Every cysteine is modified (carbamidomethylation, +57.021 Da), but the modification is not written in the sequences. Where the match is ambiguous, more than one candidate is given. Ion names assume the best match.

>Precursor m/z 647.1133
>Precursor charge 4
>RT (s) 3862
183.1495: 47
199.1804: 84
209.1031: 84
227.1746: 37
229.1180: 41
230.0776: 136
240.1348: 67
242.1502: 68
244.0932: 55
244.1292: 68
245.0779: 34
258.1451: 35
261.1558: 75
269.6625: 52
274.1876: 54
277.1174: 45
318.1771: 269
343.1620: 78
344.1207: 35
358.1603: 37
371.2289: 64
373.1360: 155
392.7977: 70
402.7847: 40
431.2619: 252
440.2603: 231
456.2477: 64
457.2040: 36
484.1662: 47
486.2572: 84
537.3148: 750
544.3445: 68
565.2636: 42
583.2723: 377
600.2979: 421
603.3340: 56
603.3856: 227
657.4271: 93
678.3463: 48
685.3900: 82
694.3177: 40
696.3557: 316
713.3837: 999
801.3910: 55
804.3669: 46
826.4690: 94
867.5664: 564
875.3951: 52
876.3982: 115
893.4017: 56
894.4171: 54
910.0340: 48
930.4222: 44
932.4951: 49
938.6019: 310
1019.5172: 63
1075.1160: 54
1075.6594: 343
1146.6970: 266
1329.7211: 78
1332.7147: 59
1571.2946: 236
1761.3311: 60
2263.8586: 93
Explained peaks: y(2) = 261.1558, y(3) = 318.1771, y(4) = 431.2619, y(5) = 544.3445, y(6) = 657.4271, y(8) = 867.5664, y(9) = 938.6019, y(10) = 1075.6594, y(11) = 1146.6970, b(2) = 258.1451, b(3) = 371.2289, b(4) = 486.2572, b(5) = 600.2979, b(6) = 713.3837, b(7) = 826.4690, y(2)-NH3 = 244.1292, b(2)-H2O = 240.1348, b(5)-NH3 = 583.2723, b(6)-NH3 = 696.3557, a(6) = 685.3900, int LL-CO = 199.1804, int AH = 209.1031, int LL = 227.1746, int LD = 229.1180, int DN = 230.0776, int LQ = 242.1502, int QD = 244.0932, int DE = 245.0779, int LDN = 343.1620, int ELD = 358.1603, int QDE = 373.1360, int LDNL = 456.2477
Peptide candidates: {"KELDNLLQDEQIAHAPILILGNK": "confident, 99%"}
PTMs: none; Precursor error: +0.6 ppm; Matched intensity: 66%; Cleavages seen: 15 of 22; Source protein: small monomeric GTPase (G4V709); Position in protein: 113-135; Species: Schistosoma mansoni; Order not shown by the fragments: K1-E2, Q8-I12, P16-I17, N22-K23

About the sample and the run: Material from Schistosoma mansoni was analysed. Experimental condition: material: esophageal fragment; time: adult, 45 days after mouse infection. Proteolytic enzyme: trypsin.